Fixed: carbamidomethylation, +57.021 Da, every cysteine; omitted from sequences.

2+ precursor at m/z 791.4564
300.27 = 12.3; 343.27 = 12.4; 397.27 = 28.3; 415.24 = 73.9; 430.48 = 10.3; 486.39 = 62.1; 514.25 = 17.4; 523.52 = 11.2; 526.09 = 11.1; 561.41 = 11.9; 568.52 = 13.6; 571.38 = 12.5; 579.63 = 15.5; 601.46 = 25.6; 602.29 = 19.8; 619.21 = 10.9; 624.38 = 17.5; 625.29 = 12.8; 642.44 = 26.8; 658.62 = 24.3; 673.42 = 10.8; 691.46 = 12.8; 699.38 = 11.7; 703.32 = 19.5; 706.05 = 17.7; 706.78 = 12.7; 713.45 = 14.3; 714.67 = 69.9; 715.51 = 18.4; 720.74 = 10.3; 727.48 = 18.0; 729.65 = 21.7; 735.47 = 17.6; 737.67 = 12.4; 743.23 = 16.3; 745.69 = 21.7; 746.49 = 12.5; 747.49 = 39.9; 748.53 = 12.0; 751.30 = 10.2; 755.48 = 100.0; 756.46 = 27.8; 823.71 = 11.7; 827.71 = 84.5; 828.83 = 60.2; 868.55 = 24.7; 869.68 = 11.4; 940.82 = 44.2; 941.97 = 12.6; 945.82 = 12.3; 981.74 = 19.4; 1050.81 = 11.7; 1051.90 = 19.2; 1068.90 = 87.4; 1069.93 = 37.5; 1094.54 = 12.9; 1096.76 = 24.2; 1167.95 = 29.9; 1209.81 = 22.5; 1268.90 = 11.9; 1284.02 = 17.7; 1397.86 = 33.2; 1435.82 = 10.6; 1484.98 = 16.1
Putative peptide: PSDDVQILLDLIIK
Confidence: firm
Modifications: none
Chemical formula: C72H124N16O23
Precursor mass error: -2.7 ppm
Backbone bonds with an ion: 12 of 13
Source protein: Protein timeless (tim, P49021)
Protein's organism: Drosophila melanogaster
Precursor neutral mass: 1580.898 Da
Identified fragments:
m/z 755.48: b7
m/z 1068.90: y9
m/z 827.71: y7
m/z 415.24: b4
m/z 714.67: y6
m/z 486.39: y4 or a5
m/z 940.82: y8
m/z 1069.93: y9 13C
m/z 1397.86: y12
m/z 1167.95: y10
m/z 397.27: b4-H2O
m/z 756.46: b7 13C
m/z 642.44: b6
m/z 601.46: y5
m/z 868.55: b8
m/z 1096.76: b10
m/z 1209.81: b11
m/z 981.74: b9
m/z 715.51: y6 13C
m/z 727.48: a7
m/z 624.38: b6-H2O
m/z 514.25: b5
m/z 743.23: y13++
m/z 1484.98: y13
m/z 941.97: y8 13C
m/z 300.27: b3
m/z 1050.81: y9-H2O
m/z 869.68: b8 13C
m/z 1435.82: b13

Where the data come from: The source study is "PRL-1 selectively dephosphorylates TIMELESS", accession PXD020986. Sample from Drosophila melanogaster. Conditions of this sample: strain: S2; material: cells, immunoprecipitated gel band. The protease used was trypsin. How were the spectra acquired? On LTQ Orbitrap Elite, using CID. Fragment tolerance: 0.5 m/z.